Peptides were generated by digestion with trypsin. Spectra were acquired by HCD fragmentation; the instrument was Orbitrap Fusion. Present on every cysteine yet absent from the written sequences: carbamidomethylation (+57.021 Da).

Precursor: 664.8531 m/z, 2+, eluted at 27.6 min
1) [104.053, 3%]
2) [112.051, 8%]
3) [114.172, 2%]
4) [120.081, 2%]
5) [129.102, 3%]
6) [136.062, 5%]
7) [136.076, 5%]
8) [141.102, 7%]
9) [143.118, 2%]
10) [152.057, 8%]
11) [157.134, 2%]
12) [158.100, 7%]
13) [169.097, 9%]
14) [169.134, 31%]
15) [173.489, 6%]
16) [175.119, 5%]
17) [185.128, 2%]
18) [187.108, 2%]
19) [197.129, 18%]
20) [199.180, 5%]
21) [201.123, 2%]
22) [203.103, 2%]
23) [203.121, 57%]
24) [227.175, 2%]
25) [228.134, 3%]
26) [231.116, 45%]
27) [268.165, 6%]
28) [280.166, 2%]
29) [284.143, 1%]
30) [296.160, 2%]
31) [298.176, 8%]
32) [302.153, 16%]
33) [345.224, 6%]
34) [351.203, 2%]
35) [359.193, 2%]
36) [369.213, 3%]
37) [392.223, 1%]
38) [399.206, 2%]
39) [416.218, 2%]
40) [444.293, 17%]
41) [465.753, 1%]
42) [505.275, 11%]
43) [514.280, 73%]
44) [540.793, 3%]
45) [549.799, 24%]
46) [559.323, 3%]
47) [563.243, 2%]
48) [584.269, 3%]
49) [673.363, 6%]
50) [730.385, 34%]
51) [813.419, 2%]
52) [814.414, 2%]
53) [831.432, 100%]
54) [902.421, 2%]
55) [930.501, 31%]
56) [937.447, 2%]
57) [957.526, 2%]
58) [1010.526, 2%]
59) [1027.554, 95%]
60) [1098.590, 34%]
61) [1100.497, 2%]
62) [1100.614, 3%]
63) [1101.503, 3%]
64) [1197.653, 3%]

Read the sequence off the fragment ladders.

The precursor ion (m/z 664.8531, charge 2+) has a neutral mass of 1327.692 Da.

y-ion series, C-terminus onward, starting at 19.018 (water plus a proton):
y1 175.119: +156.101 = R
y3 345.224: +170.105 = perhaps A + V, or G + L/I (order unknown)
y4 444.293: +99.069 = V
y5 559.323: +115.030 = D
y6 673.363: +114.040 = N
y7 730.385: +57.022 = G
y8 831.432: +101.047 = T
y9 930.501: +99.069 = V
y10 1027.554: +97.053 = P
y11 1098.590: +71.036 = A
y12 1197.653: +99.063 = V
Spacing between the final y ion and MH+: 131.05 = M

b series, read from the N-terminus, beginning at a proton (1.007):
b2 231.116: +230.109 = perhaps E + T, or M + V (order unknown)
b3 302.153: +71.037 = A
b4 399.206: +97.053 = P

Partial sequence: MVAPVTGNDV[gap 170.105]R.

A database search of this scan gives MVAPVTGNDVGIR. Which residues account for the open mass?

Gap 170.105 -> GI (170.106)
Its calculated mass is 1327.692 Da, and the precursor gives 1327.692.

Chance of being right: 99%
Annotated peaks:
831.432 y8
1027.554 y10
514.280 y10++
203.121 a2
231.116 b2
1098.590 y11
730.385 y7
930.501 y9
169.134 internal PV-CO
549.799 y11++
197.129 internal PV
444.293 y4
302.153 b3
505.275 y10-H2O++
169.097 internal AP
298.176 internal PVT
141.102 internal AP-CO
268.165 internal VAP
345.224 y3
673.363 y6
175.119 y1
369.213 internal APVT
104.053 imm. M
559.323 y5
584.269 internal PVTGND
540.793 y11-H2O++
1197.653 y12
201.123 internal VT
280.166 internal PVT-H2O
1010.526 y10-NH3
399.206 b4
416.218 y8++
813.419 y8-H2O
284.143 b3-H2O
465.753 y9++